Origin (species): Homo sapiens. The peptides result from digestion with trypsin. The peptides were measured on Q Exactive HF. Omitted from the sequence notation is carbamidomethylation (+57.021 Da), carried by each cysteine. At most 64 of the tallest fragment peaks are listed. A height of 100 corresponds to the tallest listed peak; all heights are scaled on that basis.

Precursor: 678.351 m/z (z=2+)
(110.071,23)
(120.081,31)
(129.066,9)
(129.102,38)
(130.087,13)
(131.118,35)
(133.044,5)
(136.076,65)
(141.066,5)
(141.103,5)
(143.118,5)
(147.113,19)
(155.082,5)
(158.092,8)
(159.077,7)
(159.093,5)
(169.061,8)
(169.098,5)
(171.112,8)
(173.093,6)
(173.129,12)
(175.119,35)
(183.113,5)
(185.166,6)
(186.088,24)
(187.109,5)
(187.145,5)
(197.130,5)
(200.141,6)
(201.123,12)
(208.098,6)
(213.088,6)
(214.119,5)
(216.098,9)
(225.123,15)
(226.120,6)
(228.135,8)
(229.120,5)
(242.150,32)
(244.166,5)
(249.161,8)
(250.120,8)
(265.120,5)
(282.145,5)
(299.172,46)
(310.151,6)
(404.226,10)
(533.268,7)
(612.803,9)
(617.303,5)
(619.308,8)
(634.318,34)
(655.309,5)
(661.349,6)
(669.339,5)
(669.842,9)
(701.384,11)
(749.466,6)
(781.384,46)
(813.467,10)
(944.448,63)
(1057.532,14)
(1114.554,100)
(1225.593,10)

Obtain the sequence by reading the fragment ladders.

At charge 2+, a precursor m/z of 678.351 gives a neutral mass of 1354.687 Da.

y ladder, starting at 19.018 for water plus a proton, read from the C-terminus:
y1 175.119: +156.101 = R
y3 404.226: +229.107 = tentatively Q + T, order unknown
y4 533.268: +129.042 = E
y5 634.318: +101.050 = T
y6 781.384: +147.066 = F
y7 944.448: +163.064 = Y
y8 1057.532: +113.084 = L/I
y9 1114.554: +57.022 = G
Last y ion to MH+: 241.14 = tentatively L/I + Q, order unknown

b series, N-terminal residue first, counted from a proton (1.007):
b2 242.150: +241.143 = tentatively L/I + Q, order unknown
b3 299.172: +57.022 = G

That gives [gap 241.143]GLYFTE[gap 229.107]R; these steps do not settle the rest. Read L as L or I.

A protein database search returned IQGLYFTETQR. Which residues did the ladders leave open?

Gap 241.143 -> IQ (241.143)
Gap 229.107 -> TQ (229.106)
Whole peptide: calculated 1354.688 Da, measured 1354.687.

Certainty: secure, 99%
Fragment assignments:
- 120.08: imm(F)
- 136.08: imm(Y)
- 143.12: internal-GL-CO
- 158.09: y1-NH3
- 171.11: internal-GL
- 175.12: y1
- 186.09: internal-QG
- 225.12: b2-NH3
- 242.15: b2
- 282.15: b3-NH3
- 299.17: b3
- 404.23: y3
- 533.27: y4
- 612.80: y10-H2O(2+)
- 634.32: y5
- 669.84: precursor-NH3(2+)
- 781.38: y6
- 944.45: y7
- 1057.53: y8
- 1114.55: y9
- 1225.59: y10-NH3